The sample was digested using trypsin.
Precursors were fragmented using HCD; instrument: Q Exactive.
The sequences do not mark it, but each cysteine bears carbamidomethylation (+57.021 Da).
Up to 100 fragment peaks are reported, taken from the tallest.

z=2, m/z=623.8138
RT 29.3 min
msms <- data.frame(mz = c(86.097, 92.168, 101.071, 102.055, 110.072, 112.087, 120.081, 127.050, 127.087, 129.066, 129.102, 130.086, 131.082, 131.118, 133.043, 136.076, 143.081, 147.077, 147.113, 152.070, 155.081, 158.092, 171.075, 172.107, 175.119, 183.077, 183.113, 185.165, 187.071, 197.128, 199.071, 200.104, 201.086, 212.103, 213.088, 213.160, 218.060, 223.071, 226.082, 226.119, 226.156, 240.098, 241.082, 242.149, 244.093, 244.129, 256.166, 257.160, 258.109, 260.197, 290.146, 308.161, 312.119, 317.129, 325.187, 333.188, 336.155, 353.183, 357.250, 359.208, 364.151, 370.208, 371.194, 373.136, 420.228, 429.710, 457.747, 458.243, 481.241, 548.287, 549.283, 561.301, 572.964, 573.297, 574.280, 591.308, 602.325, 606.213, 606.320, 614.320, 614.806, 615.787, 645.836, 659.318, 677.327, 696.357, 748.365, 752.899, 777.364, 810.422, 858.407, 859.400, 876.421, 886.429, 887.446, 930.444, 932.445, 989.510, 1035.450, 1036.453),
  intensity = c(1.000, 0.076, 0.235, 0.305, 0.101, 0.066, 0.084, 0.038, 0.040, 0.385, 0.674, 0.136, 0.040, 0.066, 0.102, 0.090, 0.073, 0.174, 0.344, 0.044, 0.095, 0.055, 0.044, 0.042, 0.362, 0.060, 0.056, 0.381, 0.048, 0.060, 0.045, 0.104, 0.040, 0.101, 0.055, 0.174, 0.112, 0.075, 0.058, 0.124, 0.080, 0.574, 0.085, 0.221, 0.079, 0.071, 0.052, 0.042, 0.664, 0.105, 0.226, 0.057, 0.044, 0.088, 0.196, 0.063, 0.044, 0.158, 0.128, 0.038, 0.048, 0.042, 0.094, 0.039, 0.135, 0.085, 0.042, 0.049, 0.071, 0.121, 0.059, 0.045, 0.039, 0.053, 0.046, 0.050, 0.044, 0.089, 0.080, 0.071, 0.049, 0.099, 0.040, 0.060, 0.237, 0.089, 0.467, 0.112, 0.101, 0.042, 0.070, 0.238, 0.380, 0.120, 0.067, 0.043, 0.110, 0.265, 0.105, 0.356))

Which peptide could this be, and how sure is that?
EQIQAEQCLK
Probability: 0.99

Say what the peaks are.
| m/z | ion |
|---|---|
| 86.10 | immonium L/I |
| 101.07 | immonium Q |
| 102.06 | a1 |
| 129.10 | y1-H2O |
| 130.09 | y1-NH3 |
| 133.04 | immonium C(cam) |
| 147.11 | y1 |
| 172.11 | QA-CO internal |
| 183.08 | AE-H2O internal |
| 200.10 | QA internal |
| 201.09 | AE internal |
| 240.10 | b2-H2O |
| 241.08 | b2-NH3 |
| 242.15 | QI internal |
| 258.11 | b2 |
| 260.20 | y2 |
| 353.18 | b3-H2O |
| 370.21 | QIQ internal |
| 371.19 | b3 |
| 420.23 | y3 |
| 429.71 | y7-H2O(2+) |
| 481.24 | b4-H2O |
| 548.29 | y4 |
| 614.81 | precursor-H2O(2+) |
| 659.32 | y5-H2O |
| 677.33 | y5 |
| 748.37 | y6 |
| 858.41 | y7-H2O |
| 859.40 | y7-NH3 |
| 876.42 | y7 |
| 989.51 | y8 |

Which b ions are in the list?
b2 and b3.

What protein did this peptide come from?
Rab GTPase-binding effector protein 1 (Rabep1, O35551), residues 711 to 720.

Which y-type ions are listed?
y1, y2, y3, y4, y5, y6, y7 and y8.

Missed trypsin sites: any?
Count: 0.